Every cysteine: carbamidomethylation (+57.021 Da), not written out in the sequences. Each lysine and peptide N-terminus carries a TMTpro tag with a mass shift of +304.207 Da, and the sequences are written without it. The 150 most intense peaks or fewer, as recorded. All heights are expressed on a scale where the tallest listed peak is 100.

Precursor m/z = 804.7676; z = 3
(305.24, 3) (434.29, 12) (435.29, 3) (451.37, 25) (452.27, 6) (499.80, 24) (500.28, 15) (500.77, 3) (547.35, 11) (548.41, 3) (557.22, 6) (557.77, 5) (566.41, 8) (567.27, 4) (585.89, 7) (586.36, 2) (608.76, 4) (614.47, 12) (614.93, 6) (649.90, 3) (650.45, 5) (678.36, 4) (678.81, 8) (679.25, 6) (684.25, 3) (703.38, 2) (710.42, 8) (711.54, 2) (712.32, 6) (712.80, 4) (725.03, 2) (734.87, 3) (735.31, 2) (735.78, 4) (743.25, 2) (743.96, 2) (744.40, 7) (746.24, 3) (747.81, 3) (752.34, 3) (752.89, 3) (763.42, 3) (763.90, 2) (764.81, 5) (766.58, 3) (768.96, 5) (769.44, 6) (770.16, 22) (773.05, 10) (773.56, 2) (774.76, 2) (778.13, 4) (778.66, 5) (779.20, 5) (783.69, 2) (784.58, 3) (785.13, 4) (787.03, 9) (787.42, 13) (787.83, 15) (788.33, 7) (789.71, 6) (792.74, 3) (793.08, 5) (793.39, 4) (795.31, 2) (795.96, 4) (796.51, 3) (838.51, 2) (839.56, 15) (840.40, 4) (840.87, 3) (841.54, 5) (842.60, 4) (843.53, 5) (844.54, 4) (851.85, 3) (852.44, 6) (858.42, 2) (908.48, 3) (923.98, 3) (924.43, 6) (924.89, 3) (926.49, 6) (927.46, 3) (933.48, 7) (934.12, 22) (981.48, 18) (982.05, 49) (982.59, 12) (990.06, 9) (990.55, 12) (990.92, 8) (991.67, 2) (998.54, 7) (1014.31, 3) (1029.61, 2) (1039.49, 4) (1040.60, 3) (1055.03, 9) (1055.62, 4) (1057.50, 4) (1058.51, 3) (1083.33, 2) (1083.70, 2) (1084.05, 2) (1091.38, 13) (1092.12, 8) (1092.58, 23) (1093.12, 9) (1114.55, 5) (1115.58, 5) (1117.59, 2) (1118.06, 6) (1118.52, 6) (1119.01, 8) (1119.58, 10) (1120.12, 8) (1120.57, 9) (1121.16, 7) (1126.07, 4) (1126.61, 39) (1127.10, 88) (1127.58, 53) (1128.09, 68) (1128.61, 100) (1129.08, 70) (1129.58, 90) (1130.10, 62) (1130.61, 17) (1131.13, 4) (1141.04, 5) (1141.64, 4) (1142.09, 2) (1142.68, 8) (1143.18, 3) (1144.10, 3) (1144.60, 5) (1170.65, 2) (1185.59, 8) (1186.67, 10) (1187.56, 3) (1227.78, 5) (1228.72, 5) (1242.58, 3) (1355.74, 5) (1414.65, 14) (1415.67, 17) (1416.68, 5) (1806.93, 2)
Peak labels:
451.37	y1 +K
566.41	y2 +D
998.54	y3 +K
499.80	y3^2
1170.65	y5 +GD
1227.78	y6 +G
614.47	y6^2
1355.74	y8 +GA
678.81	y8^2
743.96	y9^2 +M
787.83	y10^2 +S
990.06	y13^2 +IYE
434.29	b1 +E
547.35	b2 +I
710.42	b3 +Y
839.56	b4 +E
926.49	b5 +S
1057.50	b6 +M
1114.55	b7 +G
1185.59	b8 +A
1242.58	b9 +G
1414.65	b11 +GD
435.29	b1 M+1
452.27	y1 M+1
567.27	y2 M+1
711.54	b3 M+1
840.40	b4 M+1
927.46	b5 M+1
1058.51	b6 M+1
1228.72	y6 M+1
Call: EIYESMGAGGDKDK, probability 99%
Modifications: only the fixed ones
Theoretical neutral mass: 2411.2824 Da
Explained intensity: 16%
Taxon: Streptomyces formicae
Observed mass: 2411.281 Da

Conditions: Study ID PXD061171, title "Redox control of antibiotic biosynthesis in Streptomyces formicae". The sample was prepared from Streptomyces formicae. Conditions of this sample: material: whole-cell biomass; medium: SFM agar; time: 5 days growth. The protein sample was treated with trypsin for digestion. Data were collected with CID fragmentation on Orbitrap Eclipse. Expect fragment mass errors of up to 0.5 m/z.